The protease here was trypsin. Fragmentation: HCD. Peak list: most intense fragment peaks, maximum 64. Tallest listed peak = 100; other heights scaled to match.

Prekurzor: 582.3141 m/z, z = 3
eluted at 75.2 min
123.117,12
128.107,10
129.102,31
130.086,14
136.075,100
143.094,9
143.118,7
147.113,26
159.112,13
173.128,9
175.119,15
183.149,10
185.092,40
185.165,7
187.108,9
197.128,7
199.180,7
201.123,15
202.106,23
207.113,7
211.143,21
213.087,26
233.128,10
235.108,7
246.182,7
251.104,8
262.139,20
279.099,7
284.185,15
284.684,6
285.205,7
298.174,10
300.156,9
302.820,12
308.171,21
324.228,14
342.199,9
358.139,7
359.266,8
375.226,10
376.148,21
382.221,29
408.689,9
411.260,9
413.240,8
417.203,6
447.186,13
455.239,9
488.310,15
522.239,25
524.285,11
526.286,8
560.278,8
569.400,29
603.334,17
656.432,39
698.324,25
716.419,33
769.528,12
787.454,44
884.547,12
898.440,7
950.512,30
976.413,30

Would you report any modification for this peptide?
No reportable modification.

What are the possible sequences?
GIHFQDYDISPLLVK
Match probability: 99%
Runners-up: none

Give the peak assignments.
136.08 Y immonium; 656.43 y6+; 129.10 y1-H2O+; 976.41 b8+; 569.40 y5+; 147.11 y1+; 698.32 b6+; 308.17 b3+; 324.23 int PLL; 130.09 y1-NH3+; 884.55 y8+; 769.53 y7+; 298.17 int ISP; 411.26 int ISPL; 455.24 b4+; 359.27 y3+; 246.18 y2+; 143.12 a2+; 285.21 y5++
Looks chimeric with: DPYALDLIDK (2+, m/z 581.80): 213.09 b2+; 262.14 y2+; 375.23 y3+; 376.15 b3+; 447.19 b4+; 488.31 y4+; 603.33 y5+; 716.42 y6+; 787.45 y7+; 950.51 y8+